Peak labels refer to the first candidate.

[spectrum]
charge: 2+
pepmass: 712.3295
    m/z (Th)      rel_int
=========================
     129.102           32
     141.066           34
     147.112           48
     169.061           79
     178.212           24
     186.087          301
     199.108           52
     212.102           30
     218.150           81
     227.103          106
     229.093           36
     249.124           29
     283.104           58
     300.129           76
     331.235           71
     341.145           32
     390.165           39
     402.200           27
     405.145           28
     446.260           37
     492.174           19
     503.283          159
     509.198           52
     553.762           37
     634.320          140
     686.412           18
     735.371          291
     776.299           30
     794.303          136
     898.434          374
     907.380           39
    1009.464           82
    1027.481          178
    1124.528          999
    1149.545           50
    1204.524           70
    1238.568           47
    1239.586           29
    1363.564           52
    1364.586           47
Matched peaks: y1 +K 147.112, y2 +A 218.150, y3 +I 331.235, y4 +D 446.260, y5 +G 503.283, y6 +M 634.320, y7 +T 735.371, y8 +Y 898.434, y9 +E 1027.481, y10 +P 1124.528, y11 +N 1238.568, b2 +AN 186.087, b3 +N 300.129, y1-H2O 129.102, y9-H2O 1009.464, y10-H2O++ 553.762, b2-NH3 169.061, b3-NH3 283.104, b5-NH3 509.198, internal-PE-CO 199.108, internal-NP 212.102, internal-PE 227.103, internal-NN 229.093, internal-NPE 341.145, internal-PEY 390.165, internal-TMGD 405.145
Best candidate: ANNPEYTMGDIAK
Certainty: 99%
Other contenders: nothing close
PTMs: none | Error: -0.3 ppm | Bonds covered: 11 of 12 | Residues whose order the peaks leave open: A1-N2

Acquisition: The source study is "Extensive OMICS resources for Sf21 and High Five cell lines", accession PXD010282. The study's record names Spodoptera frugiperda and Trichoplusia ni. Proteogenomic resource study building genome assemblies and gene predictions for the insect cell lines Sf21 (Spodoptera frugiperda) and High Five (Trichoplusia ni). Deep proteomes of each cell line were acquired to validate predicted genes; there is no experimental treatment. Sample details: strain: High Five; material: cells; extract: tryptic peptides, high pH reversed-phase prefractionated; method: MaxQuant Andromeda peak list, HCD FTMS. The protease used was trypsin. Where isotope peaks gave a fragment's charge, it was converted to its singly charged m/z.